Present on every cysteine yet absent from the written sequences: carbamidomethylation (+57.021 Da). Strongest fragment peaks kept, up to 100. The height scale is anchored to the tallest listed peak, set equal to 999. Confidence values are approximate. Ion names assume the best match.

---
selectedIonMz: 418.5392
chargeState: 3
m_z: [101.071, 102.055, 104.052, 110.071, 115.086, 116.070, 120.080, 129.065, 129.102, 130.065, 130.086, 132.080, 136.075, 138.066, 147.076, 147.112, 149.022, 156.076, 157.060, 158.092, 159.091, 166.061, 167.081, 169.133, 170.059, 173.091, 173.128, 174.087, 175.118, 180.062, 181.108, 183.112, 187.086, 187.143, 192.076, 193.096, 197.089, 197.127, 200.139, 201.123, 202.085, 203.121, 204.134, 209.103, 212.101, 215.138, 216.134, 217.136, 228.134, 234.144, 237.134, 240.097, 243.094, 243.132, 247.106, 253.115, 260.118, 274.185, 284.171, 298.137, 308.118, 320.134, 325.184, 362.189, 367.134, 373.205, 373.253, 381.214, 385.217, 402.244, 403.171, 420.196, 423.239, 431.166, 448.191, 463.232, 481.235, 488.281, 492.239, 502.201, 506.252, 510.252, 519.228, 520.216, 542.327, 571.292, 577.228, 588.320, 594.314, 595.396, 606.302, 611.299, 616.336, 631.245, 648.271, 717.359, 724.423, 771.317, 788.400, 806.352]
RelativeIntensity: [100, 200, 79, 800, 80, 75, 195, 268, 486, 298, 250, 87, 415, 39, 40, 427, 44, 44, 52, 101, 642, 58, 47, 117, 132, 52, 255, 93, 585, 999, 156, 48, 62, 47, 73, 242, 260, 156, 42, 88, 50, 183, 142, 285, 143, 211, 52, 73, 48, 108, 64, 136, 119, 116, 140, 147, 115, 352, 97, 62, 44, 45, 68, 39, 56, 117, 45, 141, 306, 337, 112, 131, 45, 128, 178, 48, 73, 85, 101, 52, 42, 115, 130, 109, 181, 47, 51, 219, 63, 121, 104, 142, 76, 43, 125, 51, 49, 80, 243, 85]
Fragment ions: 175.118 y1 +R; 274.185 y2 +V; 402.244 y3 +Q; 588.320 y4 +W; 717.359 y5 +E; 788.400 y6 +A; 463.232 y7++ +H; 158.092 y1-NH3; 385.217 y3-NH3; 571.292 y4-NH3; 240.097 b2-H2O; 448.191 b4-H2O; 519.228 b5-H2O; 520.216 b5-NH3; 260.118 b5-H2O++; 648.271 b6-H2O; 102.055 a1; 101.071 immonium Q; 110.071 immonium H; 159.091 immonium W
Possible peptides:
1. EQAHAEWQVR - 0.99
Modified residues: none
Elemental formula: C54H80N18O17
Theoretical neutral mass: 1252.5949 Da
Share of listed intensity explained: 32%
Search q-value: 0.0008
Measured neutral mass: 1252.596 Da
Order taken from the database: E1-A3

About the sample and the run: Peptides were generated by digestion with trypsin. MS used: Q Exactive. Multiply charged fragments may be listed at their singly charged m/z, since the data were charge-deconvoluted.